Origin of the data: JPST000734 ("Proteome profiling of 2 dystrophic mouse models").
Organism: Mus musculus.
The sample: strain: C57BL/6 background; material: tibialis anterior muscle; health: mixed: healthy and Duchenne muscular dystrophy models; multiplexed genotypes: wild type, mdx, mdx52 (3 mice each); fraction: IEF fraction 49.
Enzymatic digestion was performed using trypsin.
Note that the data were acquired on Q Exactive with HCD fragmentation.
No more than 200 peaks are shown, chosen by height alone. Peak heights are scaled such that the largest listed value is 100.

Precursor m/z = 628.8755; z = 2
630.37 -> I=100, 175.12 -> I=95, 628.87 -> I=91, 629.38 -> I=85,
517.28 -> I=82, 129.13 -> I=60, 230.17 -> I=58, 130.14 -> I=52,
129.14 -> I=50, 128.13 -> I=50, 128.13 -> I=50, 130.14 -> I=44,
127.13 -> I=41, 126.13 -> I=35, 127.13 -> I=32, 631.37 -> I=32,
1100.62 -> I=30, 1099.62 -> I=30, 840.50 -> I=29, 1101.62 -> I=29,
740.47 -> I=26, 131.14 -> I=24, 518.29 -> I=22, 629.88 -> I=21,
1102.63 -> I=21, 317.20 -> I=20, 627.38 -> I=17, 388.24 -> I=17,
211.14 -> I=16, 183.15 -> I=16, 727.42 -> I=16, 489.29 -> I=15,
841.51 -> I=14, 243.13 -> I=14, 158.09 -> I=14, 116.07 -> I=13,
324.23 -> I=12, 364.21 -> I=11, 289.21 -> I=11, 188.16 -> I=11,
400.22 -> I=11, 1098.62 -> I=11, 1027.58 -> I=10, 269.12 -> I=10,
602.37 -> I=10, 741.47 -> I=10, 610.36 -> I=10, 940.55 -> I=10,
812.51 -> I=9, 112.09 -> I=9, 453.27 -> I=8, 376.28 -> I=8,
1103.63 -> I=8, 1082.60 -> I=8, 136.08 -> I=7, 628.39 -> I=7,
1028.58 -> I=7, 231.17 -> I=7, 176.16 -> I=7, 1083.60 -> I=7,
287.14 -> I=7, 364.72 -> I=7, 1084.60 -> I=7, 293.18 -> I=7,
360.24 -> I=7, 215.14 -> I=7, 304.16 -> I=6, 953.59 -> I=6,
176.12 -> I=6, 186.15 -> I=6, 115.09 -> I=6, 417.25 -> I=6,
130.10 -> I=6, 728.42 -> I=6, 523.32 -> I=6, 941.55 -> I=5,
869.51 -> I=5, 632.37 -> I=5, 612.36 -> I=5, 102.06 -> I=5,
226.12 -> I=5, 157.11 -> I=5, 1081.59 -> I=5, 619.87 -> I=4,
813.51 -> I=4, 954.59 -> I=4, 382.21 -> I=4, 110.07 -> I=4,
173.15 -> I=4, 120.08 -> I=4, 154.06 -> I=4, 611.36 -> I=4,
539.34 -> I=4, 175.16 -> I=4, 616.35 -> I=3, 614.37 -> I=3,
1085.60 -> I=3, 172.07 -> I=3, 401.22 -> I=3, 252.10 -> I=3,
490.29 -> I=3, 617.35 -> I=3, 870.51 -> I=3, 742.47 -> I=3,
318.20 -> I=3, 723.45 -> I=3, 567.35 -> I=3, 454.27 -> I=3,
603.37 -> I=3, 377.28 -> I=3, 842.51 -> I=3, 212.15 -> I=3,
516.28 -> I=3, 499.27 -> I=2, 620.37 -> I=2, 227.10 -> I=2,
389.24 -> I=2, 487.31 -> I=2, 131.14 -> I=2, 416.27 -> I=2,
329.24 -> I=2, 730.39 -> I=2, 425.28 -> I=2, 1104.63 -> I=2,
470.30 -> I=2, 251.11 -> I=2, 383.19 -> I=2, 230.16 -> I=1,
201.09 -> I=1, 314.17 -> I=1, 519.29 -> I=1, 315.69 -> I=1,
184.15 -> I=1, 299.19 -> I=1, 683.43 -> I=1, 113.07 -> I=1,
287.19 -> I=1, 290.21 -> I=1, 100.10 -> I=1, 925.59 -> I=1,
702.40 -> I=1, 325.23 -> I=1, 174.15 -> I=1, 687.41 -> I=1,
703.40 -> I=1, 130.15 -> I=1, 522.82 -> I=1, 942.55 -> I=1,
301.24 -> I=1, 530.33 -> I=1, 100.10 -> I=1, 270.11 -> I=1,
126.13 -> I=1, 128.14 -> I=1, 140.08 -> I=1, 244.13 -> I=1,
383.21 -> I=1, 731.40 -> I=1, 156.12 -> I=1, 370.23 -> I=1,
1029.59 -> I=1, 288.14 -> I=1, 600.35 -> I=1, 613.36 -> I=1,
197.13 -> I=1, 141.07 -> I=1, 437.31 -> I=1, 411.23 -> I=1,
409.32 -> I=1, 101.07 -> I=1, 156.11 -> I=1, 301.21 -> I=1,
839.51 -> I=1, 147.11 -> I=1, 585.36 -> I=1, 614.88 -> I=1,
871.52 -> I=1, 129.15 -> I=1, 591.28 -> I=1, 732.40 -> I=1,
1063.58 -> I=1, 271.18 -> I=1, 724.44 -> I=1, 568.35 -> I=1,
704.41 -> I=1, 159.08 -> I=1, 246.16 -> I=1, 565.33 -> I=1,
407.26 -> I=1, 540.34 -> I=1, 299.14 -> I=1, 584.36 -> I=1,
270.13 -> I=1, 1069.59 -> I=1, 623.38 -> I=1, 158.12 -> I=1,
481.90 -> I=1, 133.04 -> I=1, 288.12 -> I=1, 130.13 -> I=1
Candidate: [+229.1629]-SAELPILER
Certainty: confident
Chemical formula: C53[13C]4H98N13[15N]O17 | Precursor error: +2.0 ppm | Explained intensity: 70% | Bonds covered: 7 of 8 | Species: Mus musculus | Order taken from the database: L4-P5
Matched peaks: {"102.06": "immonium E", "112.09": "immonium R-NH3", "126.13": "reporter ion", "126.13": "reporter ion", "127.13": "reporter ion", "127.13": "reporter ion", "128.13": "reporter ion", "128.13": "reporter ion", "128.14": "reporter ion", "129.13": "reporter ion", "129.14": "reporter ion", "129.15": "reporter ion", "130.13": "reporter ion", "130.14": "reporter ion", "130.14": "reporter ion", "130.15": "reporter ion", "131.14": "reporter ion", "131.14": "reporter ion", "157.11": "y1-H2O", "158.09": "y1-NH3", "175.12": "y1", "176.12": "y1 M+1", "183.15": "internal LP-CO", "184.15": "internal LP-CO M+1", "201.09": "internal AE", "211.14": "internal LP", "212.15": "internal LP M+1", "215.14": "internal EL-CO", "230.17": "tag ion", "231.17": "tag ion M+1", "243.13": "internal EL", "287.14": "y2-NH3", "288.14": "y2-NH3 M+1", "289.21": "a1", "290.21": "a1 M+1", "304.16": "y2", "314.17": "internal AEL", "317.20": "b1", "318.20": "b1 M+1", "324.23": "internal LPI", "325.23": "internal LPI M+1", "360.24": "a2", "370.23": "b2-H2O", "388.24": "b2", "389.24": "b2 M+1", "400.22": "y3-NH3", "401.22": "y3-NH3 M+1", "411.23": "internal AELP", "417.25": "y3", "437.31": "internal LPIL", "453.27": "internal ELPI", "454.27": "internal ELPI M+1", "489.29": "a3", "490.29": "a3 M+1", "499.27": "b3-H2O", "517.28": "b3", "518.29": "b3 M+1", "519.29": "b3 M+2", "530.33": "y4", "610.36": "y5-NH3", "611.36": "y5-NH3 M+1", "612.36": "b4-H2O", "613.36": "b4-H2O M+1", "619.87": "p-H2O^2", "620.37": "p-H2O^2 M+1", "628.87": "p^2", "629.38": "p^2 M+1", "629.88": "p^2 M+2", "723.45": "y6-NH3", "727.42": "b5", "728.42": "b5 M+1", "740.47": "y6", "741.47": "y6 M+1", "742.47": "y6 M+2", "812.51": "a6", "813.51": "a6 M+1", "840.50": "b6", "841.51": "b6 M+1", "842.51": "b6 M+2", "869.51": "y7", "870.51": "y7 M+1", "871.52": "y7 M+2", "925.59": "a7", "940.55": "y8", "941.55": "y8 M+1", "942.55": "y8 M+2", "953.59": "b7", "954.59": "b7 M+1"}